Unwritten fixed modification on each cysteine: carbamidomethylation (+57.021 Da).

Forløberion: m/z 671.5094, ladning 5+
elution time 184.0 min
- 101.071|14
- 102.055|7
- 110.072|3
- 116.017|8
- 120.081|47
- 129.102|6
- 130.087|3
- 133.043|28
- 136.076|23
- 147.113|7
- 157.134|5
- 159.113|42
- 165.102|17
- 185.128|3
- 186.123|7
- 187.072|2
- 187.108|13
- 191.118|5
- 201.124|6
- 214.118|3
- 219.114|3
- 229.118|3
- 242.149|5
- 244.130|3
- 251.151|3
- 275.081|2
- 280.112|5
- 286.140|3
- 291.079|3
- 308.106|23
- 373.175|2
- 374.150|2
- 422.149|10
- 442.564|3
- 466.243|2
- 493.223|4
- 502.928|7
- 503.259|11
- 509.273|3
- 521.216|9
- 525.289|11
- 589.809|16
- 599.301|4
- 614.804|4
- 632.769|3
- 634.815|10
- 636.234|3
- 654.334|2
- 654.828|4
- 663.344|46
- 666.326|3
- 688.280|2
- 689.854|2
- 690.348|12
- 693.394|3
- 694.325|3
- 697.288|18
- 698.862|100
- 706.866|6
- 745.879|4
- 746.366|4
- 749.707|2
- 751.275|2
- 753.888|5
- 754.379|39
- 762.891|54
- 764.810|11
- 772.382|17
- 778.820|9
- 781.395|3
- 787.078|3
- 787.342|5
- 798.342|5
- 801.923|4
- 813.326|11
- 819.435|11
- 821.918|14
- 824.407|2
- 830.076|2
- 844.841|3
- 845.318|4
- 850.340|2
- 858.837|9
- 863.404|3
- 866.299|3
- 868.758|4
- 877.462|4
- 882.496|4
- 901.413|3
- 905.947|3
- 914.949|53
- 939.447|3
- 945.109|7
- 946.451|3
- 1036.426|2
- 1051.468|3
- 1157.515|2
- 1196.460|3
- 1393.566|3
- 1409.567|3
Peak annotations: y1 at 147.113; y8++ at 525.289; y9++ at 589.809; y10++ at 663.344; y10+++ at 442.564; y11++ at 698.862; y11+++ at 466.243; y12++ at 762.891; y13++ at 819.435; y19+++ at 830.076; y22+++ at 945.109; b2 at 308.106; b3 at 422.149; b4 at 521.216; b6 at 751.275; b7 at 866.299; b10++ at 632.769; b11 at 1393.566; b11++ at 697.288; b12++ at 778.820; b13++ at 858.837; y1-H2O at 129.102; y1-NH3 at 130.087; y10-NH3++ at 654.828; y11-H2O++ at 689.854; y11-NH3++ at 690.348; y12-H2O++ at 753.888; y12-NH3++ at 754.379; b11-H2O++ at 688.280; a2 at 280.112; a4 at 493.223; internal NV-CO at 186.123; internal AF-CO at 191.118; internal NV at 214.118; internal AF at 219.114; internal IQ at 242.149; internal CN at 275.081; internal CNV at 374.150; imm Q at 101.071; imm E at 102.055; imm F at 120.081; imm C(cam) at 133.043; imm Y at 136.076
Plausible peptides:
- FCNVDDDELREYCIQAFESFVRRCPK - 0.99
Mods: only the fixed ones
Elemental formula: C144H217N41O46S3
Calculated mass: 3352.5064 Da
Error: +1.3 ppm
Explained intensity: 61%
Bonds covered: 15 of 25
Protein match: Cullin-associated NEDD8-dissociated protein 1 (CAND1, Q86VP6)
Position in protein: 263-288
Organism: Homo sapiens
Order taken from the database: F1-C2, E8-R10, S19-P25

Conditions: This one is from Homo sapiens. Sample conditions: method: Q Exactive, LC-MS/MS. The protease used was trypsin. MS/MS fragmentation: HCD.